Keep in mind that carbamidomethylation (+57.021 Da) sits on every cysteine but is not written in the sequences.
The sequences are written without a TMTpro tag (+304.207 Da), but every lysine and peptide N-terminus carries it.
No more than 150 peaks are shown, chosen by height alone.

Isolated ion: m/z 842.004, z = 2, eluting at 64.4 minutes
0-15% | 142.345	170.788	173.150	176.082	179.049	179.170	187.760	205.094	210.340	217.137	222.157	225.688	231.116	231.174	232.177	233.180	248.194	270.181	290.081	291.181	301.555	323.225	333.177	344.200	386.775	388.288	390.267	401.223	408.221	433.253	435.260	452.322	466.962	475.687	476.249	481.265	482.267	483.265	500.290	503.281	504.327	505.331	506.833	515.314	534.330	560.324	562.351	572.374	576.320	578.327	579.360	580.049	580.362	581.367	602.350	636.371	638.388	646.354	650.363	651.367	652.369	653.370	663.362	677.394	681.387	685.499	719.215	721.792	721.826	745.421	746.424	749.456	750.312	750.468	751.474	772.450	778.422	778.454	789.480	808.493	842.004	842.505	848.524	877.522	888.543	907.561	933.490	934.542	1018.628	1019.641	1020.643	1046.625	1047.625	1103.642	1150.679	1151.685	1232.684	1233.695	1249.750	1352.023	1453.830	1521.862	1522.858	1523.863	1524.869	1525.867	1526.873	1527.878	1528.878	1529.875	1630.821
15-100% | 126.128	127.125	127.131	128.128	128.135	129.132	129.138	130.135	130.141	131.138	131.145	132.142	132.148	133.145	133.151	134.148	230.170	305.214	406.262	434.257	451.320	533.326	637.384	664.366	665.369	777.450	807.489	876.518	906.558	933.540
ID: EVMIVGIGEK (secure)
Modifications: only the fixed ones | Chemical formula: C63[13C]14H133N13[15N]4O21S | Explained intensity: 91% | Backbone bonds with an ion: 9 of 9 | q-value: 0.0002 | Neutral mass: 1681.993 Da | Order not fixed by the main ion series: none
Peaks accounted for: 126.128 -> reporter ion, 127.125 -> reporter ion, 127.131 -> reporter ion, 128.128 -> reporter ion, 128.135 -> reporter ion, 129.132 -> reporter ion, 129.138 -> reporter ion, 130.135 -> reporter ion, 130.141 -> reporter ion, 131.138 -> reporter ion, 131.145 -> reporter ion, 132.142 -> reporter ion, 132.148 -> reporter ion, 133.145 -> reporter ion, 133.151 -> reporter ion, 134.148 -> reporter ion, 231.116 -> int. VM, 270.181 -> int. IVG, 305.214 -> cleaved tag, 344.200 -> int. VMI, 401.223 -> int. MIVG, 406.262 -> a1, 434.257 -> b1, 435.260 -> b1 M+1, 451.320 -> y1, 452.322 -> y1 M+1, 505.331 -> a2, 515.314 -> b2-H2O, 533.326 -> b2, 534.330 -> b2 M+1, 562.351 -> y2-H2O, 580.362 -> y2, 581.367 -> y2 M+1, 636.371 -> a3, 637.384 -> y3, 638.388 -> y3 M+1, 646.354 -> b3-H2O, 664.366 -> b3, 665.369 -> b3 M+1, 749.456 -> a4, 750.468 -> y4, 751.474 -> y4 M+1, 777.450 -> b4, 778.454 -> b4 M+1, 789.480 -> y5-H2O, 807.489 -> y5, 808.493 -> y5 M+1, 842.004 -> p++, 842.505 -> p++ M+1, 848.524 -> a5, 876.518 -> b5, 877.522 -> b5 M+1, 888.543 -> y6-H2O, 906.558 -> y6, 907.561 -> y6 M+1, 933.540 -> b6, 934.542 -> b6 M+1, 1018.628 -> a7, 1019.641 -> y7, 1020.643 -> y7 M+1, 1046.625 -> b7, 1047.625 -> b7 M+1, 1103.642 -> b8, 1150.679 -> y8, 1151.685 -> y8 M+1, 1232.684 -> b9, 1233.695 -> b9 M+1, 1249.750 -> y9

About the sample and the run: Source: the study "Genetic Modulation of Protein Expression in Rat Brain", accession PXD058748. Sample from Rattus norvegicus. Conditions of this sample: material: whole brain. Proteolysis was carried out with trypsin. Fragmentation was carried out by HCD, with Orbitrap Fusion as the instrument.